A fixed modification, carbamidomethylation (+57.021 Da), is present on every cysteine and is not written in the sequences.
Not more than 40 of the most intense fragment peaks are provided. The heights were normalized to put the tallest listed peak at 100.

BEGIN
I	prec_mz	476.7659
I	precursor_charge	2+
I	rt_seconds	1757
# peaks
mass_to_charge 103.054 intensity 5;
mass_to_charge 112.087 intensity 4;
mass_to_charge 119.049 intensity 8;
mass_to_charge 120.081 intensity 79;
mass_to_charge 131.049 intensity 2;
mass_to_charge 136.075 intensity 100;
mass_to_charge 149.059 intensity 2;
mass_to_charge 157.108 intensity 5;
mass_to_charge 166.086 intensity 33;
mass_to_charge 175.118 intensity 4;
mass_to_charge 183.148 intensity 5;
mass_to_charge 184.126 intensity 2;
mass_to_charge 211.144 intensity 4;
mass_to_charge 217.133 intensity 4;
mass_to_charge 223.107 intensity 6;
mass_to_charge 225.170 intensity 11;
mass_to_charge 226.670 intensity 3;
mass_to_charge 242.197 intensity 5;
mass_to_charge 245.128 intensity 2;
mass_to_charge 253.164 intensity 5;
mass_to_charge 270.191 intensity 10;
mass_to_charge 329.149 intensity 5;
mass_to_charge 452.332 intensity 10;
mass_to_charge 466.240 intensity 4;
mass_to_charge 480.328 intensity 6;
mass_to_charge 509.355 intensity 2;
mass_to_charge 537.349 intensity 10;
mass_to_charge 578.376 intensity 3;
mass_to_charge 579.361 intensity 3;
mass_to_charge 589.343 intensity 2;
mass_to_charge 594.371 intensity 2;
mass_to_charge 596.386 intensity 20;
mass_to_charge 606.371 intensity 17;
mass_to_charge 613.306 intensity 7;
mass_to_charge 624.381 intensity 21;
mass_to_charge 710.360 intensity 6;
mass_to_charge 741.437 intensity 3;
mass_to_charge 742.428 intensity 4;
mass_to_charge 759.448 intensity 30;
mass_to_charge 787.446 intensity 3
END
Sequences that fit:
1) RLPIGSYF - 99%
Modified residues: none | Monoisotopic mass: 951.5178 Da | Matched intensity: 81% | Bonds covered: 5 of 7 | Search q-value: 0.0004 | Protein's organism: Homo sapiens | Measured neutral mass: 951.517 Da
Peak annotations: 166.086 y1 | 329.149 y2 | 270.191 b2 | 480.328 b4 | 537.349 b5 | 624.381 b6 | 787.446 b7 | 253.164 b2-NH3 | 606.371 b6-H2O | 242.197 a2 | 452.332 a4 | 509.355 a5 | 596.386 a6 | 759.448 a7 | 183.148 int(LP-CO) | 211.144 int(LP) | 112.087 immonium R-NH3 | 120.081 immonium F | 136.075 immonium Y

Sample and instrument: The specimen is from Homo sapiens. Explants labelled with 13C6-lysine 18-24 h; cryo-milled tissue optionally chondroitinase ABC treated, sequential GnHCl then RapiGest extraction, FASP tryptic digestion; label-free LC-MS/MS on Q Exactive. Sample details: material: normal palmar fascia explant tissue; clinical group: normal (carpal tunnel surgery control). Enzyme: trypsin. Acquisition instrument: Q Exactive.